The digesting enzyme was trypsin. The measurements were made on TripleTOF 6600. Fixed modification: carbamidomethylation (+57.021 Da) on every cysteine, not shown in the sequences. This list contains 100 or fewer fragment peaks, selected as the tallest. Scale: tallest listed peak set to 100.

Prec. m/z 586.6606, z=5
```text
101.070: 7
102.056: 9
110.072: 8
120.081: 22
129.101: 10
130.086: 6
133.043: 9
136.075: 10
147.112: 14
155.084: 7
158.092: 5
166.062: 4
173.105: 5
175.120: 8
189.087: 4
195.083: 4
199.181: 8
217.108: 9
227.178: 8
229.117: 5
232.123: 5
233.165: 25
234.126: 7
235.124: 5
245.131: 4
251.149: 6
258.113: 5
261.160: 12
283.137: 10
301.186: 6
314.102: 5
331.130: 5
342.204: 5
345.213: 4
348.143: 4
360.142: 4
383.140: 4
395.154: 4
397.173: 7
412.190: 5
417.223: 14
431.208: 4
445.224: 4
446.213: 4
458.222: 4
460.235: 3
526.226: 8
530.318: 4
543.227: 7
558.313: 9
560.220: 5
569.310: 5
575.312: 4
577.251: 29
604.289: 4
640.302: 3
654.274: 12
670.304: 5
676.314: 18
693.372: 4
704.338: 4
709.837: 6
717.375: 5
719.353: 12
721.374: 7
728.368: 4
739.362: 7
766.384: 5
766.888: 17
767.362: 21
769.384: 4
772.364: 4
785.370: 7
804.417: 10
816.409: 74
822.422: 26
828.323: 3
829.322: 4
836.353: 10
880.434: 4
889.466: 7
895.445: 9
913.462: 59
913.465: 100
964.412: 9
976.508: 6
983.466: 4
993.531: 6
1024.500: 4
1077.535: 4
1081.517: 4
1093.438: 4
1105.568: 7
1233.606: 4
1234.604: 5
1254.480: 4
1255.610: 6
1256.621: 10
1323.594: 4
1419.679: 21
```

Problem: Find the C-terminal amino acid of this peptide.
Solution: R, arginine.

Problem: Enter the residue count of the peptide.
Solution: A total of 25 residues.

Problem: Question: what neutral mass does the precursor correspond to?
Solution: 2928.267 Da = 5 × (m/z − 1.00728).

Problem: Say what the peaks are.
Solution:
577.251 → y(5)
822.422 → b(7)
676.314 → y(6)
417.223 → y(4)
283.137 → int PGQ
136.075 → immonium Y
836.353 → y(7)
804.417 → b(7)-H2O
102.056 → immonium E
133.043 → immonium C(cam)
964.412 → y(8)
558.313 → b(5)
175.120 → y(1)
110.072 → immonium H
101.070 → immonium Q
721.374 → b(6)
251.149 → b(2)
976.508 → b(9)
560.220 → y(5)-NH3
158.092 → y(1)-NH3
1234.604 → b(11) 13C
1233.606 → b(11)
458.222 → int EITN
1093.438 → y(9)
445.224 → b(4)
530.318 → a(5)
460.235 → b(8)^2+

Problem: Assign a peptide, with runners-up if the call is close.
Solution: LHGHLYTPGQEITNDCEQCVCNAGR
Confidence: secure

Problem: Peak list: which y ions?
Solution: y1, y4, y5, y6, y7, y8 and y9.

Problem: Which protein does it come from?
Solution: Mucin-2 (MUC2, Q02817, Homo sapiens), residues 355 to 379.

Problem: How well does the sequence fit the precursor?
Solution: With a calculated m/z of 586.6613, the error comes to -1.2 ppm.